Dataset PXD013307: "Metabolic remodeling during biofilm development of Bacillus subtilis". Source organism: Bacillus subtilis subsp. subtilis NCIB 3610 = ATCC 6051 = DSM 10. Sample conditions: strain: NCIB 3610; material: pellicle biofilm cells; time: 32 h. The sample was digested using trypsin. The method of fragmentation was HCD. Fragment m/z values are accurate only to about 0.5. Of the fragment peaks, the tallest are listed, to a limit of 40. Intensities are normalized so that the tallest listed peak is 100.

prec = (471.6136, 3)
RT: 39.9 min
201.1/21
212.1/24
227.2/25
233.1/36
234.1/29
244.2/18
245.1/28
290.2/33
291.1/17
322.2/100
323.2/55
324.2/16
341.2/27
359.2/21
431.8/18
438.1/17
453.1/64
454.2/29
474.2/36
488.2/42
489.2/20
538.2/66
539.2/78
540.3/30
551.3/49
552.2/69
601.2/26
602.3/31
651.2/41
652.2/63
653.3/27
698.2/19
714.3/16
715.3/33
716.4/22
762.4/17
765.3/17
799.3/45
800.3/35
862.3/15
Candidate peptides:
#1 KIVPLPNVVYDR (confidence 99%)
PTMs: none
Formula: C66H109N17O17
Precursor error: +0.2 ppm
Share of listed intensity explained: 32%
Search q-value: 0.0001
From protein: Endospore coat-associated protein YheD (yheD, O07545)
Taxon: Bacillus subtilis
Neutral mass: 1411.819 Da
Residues whose order the peaks leave open: K1-V3, D11-R12
Ions assigned: 227.2: y(3) 2+, 290.2: y(2), 341.2: b(3), 431.8: y(7) 2+, 438.1: b(4), 453.1: y(3), 488.2: y(8) 2+, 551.3: b(5), 552.2: y(4), 651.2: y(5), 762.4: b(7), 765.3: y(6), 862.3: y(7)